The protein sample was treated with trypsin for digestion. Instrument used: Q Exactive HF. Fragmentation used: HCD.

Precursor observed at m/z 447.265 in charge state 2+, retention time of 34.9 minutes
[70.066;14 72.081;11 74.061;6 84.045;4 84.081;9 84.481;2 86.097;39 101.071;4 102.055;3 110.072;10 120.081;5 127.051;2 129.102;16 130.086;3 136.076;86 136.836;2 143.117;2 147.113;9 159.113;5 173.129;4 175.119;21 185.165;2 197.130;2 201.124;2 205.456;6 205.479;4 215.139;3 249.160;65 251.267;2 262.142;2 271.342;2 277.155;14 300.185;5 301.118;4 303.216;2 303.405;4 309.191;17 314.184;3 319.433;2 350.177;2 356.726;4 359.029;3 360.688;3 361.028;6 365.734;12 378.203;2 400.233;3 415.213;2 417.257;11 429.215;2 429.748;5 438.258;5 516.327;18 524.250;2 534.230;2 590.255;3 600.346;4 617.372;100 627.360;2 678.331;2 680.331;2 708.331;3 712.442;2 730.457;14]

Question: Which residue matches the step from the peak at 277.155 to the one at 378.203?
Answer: The interval measures 101.048 and matches threonine (T), residue mass 101.048.

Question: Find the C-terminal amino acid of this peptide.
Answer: Arginine, i.e. R.

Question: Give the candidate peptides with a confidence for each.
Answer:
1. YLTVNKR (confidence 0.99)

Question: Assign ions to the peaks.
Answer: 175.119 is y1 +R, 303.216 is y2 +K, 417.257 is y3 +N, 516.327 is y4 +V, 617.372 is y5 +T, 309.191 is y5++, 730.457 is y6 +L, 365.734 is y6++, 277.155 is b2 +YL, 378.203 is b3 +T, 400.233 is y3-NH3, 600.346 is y5-NH3, 300.185 is y5-H2O++, 712.442 is y6-H2O, 356.726 is y6-H2O++, 249.160 is a2, 438.258 is p-H2O++, 173.129 is TV-CO internal, 197.130 is LT-H2O internal, 201.124 is TV internal, 215.139 is LT internal, 72.081 is imm. V, 74.061 is imm. T, 84.081 is imm. K-NH3, 86.097 is imm. L/I, 136.076 is imm. Y